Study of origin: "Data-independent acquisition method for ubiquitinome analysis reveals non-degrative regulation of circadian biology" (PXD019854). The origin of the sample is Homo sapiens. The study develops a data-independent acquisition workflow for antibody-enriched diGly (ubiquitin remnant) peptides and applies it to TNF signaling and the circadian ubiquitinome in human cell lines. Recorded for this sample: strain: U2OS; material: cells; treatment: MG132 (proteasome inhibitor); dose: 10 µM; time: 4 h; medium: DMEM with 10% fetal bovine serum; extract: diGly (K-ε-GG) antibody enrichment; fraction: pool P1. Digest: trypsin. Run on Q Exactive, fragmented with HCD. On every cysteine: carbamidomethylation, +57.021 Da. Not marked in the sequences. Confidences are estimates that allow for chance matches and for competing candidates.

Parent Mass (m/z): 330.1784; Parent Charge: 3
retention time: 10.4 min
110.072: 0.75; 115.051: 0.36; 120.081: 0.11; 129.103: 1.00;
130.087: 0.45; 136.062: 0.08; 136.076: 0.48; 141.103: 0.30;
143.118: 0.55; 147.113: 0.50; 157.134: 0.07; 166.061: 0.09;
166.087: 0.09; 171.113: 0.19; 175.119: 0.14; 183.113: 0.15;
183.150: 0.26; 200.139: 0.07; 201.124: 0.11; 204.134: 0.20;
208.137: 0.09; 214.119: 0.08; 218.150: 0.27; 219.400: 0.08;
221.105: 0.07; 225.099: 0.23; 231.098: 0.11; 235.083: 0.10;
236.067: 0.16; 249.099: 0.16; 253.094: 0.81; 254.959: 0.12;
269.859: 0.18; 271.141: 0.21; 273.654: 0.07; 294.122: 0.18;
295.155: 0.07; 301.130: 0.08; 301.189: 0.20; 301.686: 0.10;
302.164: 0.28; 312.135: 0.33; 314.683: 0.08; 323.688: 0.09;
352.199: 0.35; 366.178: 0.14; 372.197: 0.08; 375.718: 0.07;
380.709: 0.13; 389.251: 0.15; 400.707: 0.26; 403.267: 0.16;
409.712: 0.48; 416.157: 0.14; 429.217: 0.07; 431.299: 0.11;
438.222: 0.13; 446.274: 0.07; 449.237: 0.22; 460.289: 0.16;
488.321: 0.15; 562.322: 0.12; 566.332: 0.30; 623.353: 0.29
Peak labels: [(147.113, "y1 +K"), (218.150, "y2 +A"), (460.289, "y3 +K[GG]"), (623.353, "y4 +Y"), (380.709, "y5 2+ +H"), (438.222, "y6 2+ +D"), (366.178, "b3 +LDH"), (129.103, "y1-H2O"), (130.087, "y1-NH3"), (200.139, "y2-H2O"), (372.197, "y5-NH3 2+"), (429.217, "y6-H2O 2+"), (201.124, "a2"), (416.157, "internal DHY"), (110.072, "H immonium"), (136.076, "Y immonium")]
Interpretation: LDHYK[GG]AK (confidence 0.99)
Modified residues: a diglycine remnant of ubiquitin on K5 | Monoisotopic mass: 987.5138 Da | Mass error: -0.4 ppm | Intensity explained: 35% | Bonds covered: 6 of 6 | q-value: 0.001 | Protein: Serine/threonine-protein phosphatase PGAM5, mitochondrial (PGAM5, Q96HS1) | Taxon: Homo sapiens | Neutral mass: 987.513 Da | Order not fixed by the main ion series: none